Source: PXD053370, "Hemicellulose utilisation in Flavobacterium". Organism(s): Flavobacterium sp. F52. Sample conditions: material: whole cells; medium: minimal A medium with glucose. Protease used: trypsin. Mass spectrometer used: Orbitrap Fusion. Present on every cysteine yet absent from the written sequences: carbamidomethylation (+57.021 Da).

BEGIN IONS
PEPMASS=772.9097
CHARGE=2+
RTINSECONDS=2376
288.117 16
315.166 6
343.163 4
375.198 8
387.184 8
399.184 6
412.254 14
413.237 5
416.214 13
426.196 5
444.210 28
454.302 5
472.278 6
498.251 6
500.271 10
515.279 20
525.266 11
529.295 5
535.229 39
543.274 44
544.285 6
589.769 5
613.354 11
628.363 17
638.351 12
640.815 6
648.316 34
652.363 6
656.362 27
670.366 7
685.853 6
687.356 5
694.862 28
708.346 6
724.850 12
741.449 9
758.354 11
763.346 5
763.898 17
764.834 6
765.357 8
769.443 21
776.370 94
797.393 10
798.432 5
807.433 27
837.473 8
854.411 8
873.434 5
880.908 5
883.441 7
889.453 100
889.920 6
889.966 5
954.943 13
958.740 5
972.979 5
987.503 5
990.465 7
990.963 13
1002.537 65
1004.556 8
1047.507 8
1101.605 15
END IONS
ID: GVTGEVLLQLCEAR (0.99)
Modified residues: only the fixed ones
Monoisotopic mass: 1543.8028 Da
Mass error: +1.3 ppm
Backbone bonds with an ion: 9 of 13
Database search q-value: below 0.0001
Order not fixed by the main ion series: G1-V2, T3-G4, E12-R14
Peak labels:
889.453,y(7)
776.370,y(6)
1002.537,y(8)
543.274,b(6)
535.229,y(4)
648.316,y(5)
694.862,y(12)(2+)
444.210,b(5)
656.362,b(7)
769.443,b(8)
515.279,a(6)
628.363,a(7)
763.898,precursor-H2O(2+)
288.117,internal-TGE
1101.605,y(9)
416.214,a(5)
638.351,b(7)-H2O
758.354,y(6)-H2O
525.266,b(6)-H2O
741.449,a(8)
375.198,y(3)
387.184,internal-VTGE
315.166,b(4)
685.853,y(12)-H2O(2+)
426.196,b(5)-H2O
454.302,internal-VLLQ